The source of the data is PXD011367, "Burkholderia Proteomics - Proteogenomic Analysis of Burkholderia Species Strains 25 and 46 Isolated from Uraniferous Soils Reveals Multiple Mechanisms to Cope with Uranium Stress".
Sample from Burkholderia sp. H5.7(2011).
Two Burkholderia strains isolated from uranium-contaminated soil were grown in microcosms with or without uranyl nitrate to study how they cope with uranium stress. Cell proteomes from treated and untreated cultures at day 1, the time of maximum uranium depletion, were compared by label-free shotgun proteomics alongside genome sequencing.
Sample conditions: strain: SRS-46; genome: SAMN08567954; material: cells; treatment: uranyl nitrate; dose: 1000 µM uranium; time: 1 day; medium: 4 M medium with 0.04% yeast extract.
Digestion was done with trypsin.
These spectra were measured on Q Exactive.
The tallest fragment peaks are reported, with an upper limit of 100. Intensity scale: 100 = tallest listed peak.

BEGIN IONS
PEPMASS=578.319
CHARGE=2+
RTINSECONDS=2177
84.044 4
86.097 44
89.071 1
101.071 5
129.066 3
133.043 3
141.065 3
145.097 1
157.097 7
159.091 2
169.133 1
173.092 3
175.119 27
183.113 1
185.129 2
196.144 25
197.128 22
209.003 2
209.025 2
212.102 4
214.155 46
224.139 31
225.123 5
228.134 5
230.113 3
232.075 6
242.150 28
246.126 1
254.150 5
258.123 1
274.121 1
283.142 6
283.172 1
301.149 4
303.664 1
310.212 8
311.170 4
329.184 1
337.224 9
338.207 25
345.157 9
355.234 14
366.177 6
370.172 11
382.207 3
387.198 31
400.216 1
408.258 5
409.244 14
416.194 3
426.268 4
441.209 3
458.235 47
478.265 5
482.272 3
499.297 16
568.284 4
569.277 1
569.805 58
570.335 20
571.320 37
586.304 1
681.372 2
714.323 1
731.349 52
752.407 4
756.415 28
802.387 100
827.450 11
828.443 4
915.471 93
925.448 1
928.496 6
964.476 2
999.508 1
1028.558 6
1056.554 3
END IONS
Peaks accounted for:
86.097: imm L/I
157.097: b(2)
159.091: imm W
175.119: y(1)
212.102: int GAT-18
228.134: b(3)
230.113: int GAT
301.149: int GATA
311.170: b(4)-18
329.184: b(4)
382.207: b(5)-18
400.216: b(5)
482.272: y(4)-17
499.297: y(4)
568.284: b(6)-18
569.805: prec-17^2
570.335: y(5)
586.304: b(6)
756.415: y(6)
827.450: y(7)
928.496: y(8)
964.476: b(10)-17
1056.554: y(10)
Proposed peptide: VGATAWAPLNR
Confidence: very strong, 99%
Modified residues: none
Explained intensity: 27%
Backbone bonds with an ion: 8 of 10
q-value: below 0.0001
Observed mass: 1154.623 Da
Stretches of unproven order: P8-N10
Probable second peptide in the scan: QLIAC[Carbamidomethyl]LAPDR, 2+, precursor 578.81. Ions: b(2) 242.150, b(3) 355.234, y(3) 387.198, b(4) 426.268, y(4) 458.235, y(5) 571.320, y(6) 731.349, y(7) 802.387, y(8) 915.471, y(9) 1028.558